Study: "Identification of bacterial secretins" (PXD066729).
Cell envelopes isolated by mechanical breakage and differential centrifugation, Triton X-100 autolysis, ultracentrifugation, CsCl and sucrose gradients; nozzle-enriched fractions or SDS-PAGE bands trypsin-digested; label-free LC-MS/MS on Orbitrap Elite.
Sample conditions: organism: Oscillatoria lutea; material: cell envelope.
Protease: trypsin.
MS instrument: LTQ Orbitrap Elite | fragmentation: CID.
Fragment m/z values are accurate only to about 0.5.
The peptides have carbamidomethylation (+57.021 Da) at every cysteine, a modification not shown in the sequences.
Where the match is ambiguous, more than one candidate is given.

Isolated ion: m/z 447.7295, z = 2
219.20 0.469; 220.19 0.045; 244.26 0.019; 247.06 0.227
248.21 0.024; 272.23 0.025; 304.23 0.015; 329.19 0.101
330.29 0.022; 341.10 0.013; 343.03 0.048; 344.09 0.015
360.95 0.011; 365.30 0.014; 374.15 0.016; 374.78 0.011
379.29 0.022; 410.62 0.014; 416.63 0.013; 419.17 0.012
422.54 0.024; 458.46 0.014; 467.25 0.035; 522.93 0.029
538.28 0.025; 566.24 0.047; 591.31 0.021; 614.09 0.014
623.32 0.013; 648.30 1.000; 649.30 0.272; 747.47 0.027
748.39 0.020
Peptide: FVGM(+31.99)VGPR
Certainty: strong
Next best: n/a
Elemental formula: C39H63N11O11S
Error: +1.7 ppm
Matched intensity: 85%
Backbone bonds with an ion: 6 of 7
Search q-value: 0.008
Source protein: Outer membrane protein beta-barrel domain-containing protein (MXAN_5686, Q1D0J9)
Precursor neutral mass: 893.444 Da
Residues whose order the peaks leave open: P7-R8
Annotated peaks: 219.20 a2, 247.06 b2, 272.23 y2, 329.19 y3, 467.25 b4, 538.28 a5, 566.24 b5, 591.31 y5, 623.32 b6, 648.30 y6, 649.30 y6 isotope, 747.47 y7